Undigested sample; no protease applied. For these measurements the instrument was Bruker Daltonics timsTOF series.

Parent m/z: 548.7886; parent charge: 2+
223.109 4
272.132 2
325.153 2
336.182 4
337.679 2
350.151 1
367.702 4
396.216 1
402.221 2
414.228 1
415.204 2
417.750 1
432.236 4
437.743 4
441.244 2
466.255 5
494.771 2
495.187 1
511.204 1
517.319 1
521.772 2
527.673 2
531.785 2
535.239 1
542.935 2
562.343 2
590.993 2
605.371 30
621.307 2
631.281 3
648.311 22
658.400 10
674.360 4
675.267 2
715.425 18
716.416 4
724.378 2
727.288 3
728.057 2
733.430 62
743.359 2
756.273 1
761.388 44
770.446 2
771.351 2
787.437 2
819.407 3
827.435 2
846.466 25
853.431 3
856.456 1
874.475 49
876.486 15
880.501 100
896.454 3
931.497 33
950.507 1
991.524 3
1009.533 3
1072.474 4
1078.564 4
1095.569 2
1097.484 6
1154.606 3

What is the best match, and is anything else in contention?
  SEFQRLLGF 0.99

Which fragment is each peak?
880.501 y7+, 733.430 y6+, 874.475 b7+, 761.388 b6+, 931.497 b8+, 605.371 y5+, 648.311 b5+, 466.255 b8++, 716.416 y6-NH3+, 432.236 y7-NH3++, 437.743 b7++, 223.109 y2+, 336.182 y3+, 631.281 b5-NH3+, 1009.533 y8+, 991.524 y8-H2O+, 743.359 b6-H2O+, 856.456 b7-H2O+